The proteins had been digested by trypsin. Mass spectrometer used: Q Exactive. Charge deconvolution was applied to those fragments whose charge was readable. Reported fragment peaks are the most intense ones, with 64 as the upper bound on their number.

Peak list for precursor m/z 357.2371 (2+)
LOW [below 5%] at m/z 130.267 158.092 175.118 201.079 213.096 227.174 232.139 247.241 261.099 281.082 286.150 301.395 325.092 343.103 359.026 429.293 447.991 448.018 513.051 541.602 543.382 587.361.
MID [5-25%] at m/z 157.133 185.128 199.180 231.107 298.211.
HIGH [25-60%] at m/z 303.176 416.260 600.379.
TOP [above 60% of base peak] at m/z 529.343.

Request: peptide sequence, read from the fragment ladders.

Precursor neutral mass is 712.460 Da (m/z 357.2371, charge state 2+).

Start at 19.018 (water plus a proton) and follow the y series from the C-terminus:
y1 175.118: +156.100 = R
y2 232.139: +57.021 = G
y3 303.176: +71.037 = A
y4 416.260: +113.084 = L/I
y5 529.343: +113.083 = L/I
y6 600.379: +71.036 = A
Last y -> MH+ (whole peptide): 113.09 = L/I

The b series goes from the N-terminus, and its starting value is a proton (1.007):
b2 185.128: +184.121 = a gap, perhaps A + L/I
b3 298.211: +113.083 = L/I

Record: peptide LALLAGR, matched; mass 712.460 Da, calculated. The masses do not tell L from I, so that choice is not read from the ladders.

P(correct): 99%
Fragment ions: 529.34 y5, 600.38 y6, 416.26 y4, 303.18 y3, 185.13 b2, 157.13 a2, 298.21 b3, 199.18 internal LL-CO, 286.15 y3-NH3, 232.14 y2, 158.09 y1-NH3, 227.17 internal LL, 175.12 y1